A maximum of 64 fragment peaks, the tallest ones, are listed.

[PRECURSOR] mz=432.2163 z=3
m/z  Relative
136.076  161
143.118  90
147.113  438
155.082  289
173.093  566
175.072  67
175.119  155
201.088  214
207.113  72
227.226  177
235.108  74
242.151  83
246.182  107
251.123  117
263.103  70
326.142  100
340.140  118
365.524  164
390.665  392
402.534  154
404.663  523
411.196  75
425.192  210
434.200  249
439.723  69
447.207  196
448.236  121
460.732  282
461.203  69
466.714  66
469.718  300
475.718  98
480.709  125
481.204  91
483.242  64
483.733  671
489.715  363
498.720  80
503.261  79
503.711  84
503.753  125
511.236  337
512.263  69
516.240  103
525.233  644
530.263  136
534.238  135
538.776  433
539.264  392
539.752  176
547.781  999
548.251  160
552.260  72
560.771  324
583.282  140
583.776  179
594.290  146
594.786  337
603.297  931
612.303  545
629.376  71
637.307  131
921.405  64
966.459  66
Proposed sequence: AEAQLQELQVK, carrying a calcium ion in place of two protons (+37.947 Da) at an undetermined site
Confidence: fairly confident, 90%
Protein match: Myosin-9 isoform X1 (myh9b, A0AC58J082)
Residues: 1253-1263
Assigned peaks: [(147.113, "y1"), (173.093, "a2"), (201.088, "b2"), (246.182, "y2"), (365.524, "y9^3"), (439.723, "y7-17^2"), (448.236, "y7^2"), (503.261, "y8-18^2"), (503.753, "y8-17^2"), (512.263, "y8^2"), (538.776, "y9-18^2"), (539.264, "y9-17^2"), (547.781, "y9^2"), (603.297, "y10-18^2"), (612.303, "y10^2"), (921.405, "b8")]

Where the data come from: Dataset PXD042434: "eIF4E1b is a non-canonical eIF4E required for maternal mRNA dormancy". The sample originates from Danio rerio. Digestion was done with trypsin. Peptide fragmentation: HCD.